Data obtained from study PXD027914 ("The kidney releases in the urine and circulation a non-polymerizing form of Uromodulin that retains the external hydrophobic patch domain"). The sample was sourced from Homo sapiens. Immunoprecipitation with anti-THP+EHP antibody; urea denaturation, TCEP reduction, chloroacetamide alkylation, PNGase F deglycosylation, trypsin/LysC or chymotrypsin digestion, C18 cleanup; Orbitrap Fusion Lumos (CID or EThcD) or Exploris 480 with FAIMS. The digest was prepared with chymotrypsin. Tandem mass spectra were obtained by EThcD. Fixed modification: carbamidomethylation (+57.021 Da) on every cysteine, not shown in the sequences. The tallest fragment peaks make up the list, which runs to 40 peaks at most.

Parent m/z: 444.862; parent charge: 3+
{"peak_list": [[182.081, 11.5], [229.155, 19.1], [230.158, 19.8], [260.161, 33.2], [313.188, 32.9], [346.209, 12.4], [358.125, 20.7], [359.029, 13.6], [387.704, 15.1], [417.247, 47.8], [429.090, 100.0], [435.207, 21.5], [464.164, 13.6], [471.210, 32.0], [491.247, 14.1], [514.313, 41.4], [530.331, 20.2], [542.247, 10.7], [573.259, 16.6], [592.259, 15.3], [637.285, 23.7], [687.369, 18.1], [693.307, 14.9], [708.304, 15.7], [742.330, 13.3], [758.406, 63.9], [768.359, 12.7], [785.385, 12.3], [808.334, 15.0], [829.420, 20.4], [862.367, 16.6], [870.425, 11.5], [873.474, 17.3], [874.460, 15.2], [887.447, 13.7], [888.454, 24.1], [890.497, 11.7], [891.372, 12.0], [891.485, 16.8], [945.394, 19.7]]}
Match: TDDDKTDHLSW (99%)
Modifications: none | Molecular formula: C56H81N15O23 | Matched intensity: 14% | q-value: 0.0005 | Source protein: Rho GDP-dissociation inhibitor 1 (ARHGDIA, P52565) | Residues: 182-192 | Organism: Homo sapiens | Precursor neutral mass: 1331.564 Da | Stretches of unproven order: T1-D4, L9-S10
Peak assignments: 464.164 (c4), 573.259 (c10^2), 592.259 (c5), 693.307 (c6), 742.330 (z6), 808.334 (c7), 870.425 (z7), 945.394 (c8)